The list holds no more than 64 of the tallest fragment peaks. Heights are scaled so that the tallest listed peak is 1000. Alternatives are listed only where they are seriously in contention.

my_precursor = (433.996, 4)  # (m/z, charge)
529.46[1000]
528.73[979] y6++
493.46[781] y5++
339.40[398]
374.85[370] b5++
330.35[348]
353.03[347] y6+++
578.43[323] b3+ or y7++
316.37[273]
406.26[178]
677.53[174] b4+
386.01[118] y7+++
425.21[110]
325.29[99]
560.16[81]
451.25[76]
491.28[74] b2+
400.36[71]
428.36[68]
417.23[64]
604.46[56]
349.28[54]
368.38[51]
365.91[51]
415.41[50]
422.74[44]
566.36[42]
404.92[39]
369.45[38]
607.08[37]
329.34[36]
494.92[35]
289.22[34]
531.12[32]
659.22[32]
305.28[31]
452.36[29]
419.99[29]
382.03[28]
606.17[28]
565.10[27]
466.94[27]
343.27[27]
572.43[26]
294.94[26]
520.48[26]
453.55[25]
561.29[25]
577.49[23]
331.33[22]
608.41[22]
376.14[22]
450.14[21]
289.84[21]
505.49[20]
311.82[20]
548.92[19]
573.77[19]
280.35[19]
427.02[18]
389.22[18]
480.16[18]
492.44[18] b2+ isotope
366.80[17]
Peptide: [+304.2071]-ADSVAWNPHK[+304.2071]
Assignment confidence: 99%
Other contenders: nothing close
PTMs: a TMTpro tag on the N-terminus and a TMTpro tag on K10
Chemical formula: C66[13C]14H123N17[15N]4O21
Calculated monoisotopic mass: 1731.9553 Da
Explained intensity: 44%
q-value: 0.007
Precursor neutral mass: 1731.955 Da
Stretches of unproven order: A1-D2, W6-K10

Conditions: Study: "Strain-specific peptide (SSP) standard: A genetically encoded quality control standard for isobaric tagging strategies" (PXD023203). The sample originates from Mus musculus. Sample details: material: liver; mixed channels: liver from 8 mouse strains (129S1/SvImJ, A/J, C57BL/6J, CAST/EiJ, NOD/ShiLtJ, NZO/HlLtJ, PWK/PhJ, WSB/EiJ). Cleavage enzyme: trypsin. Fragmentation: CID; instrument: Orbitrap Eclipse. The fragment scans are low resolution (about ±0.5 m/z).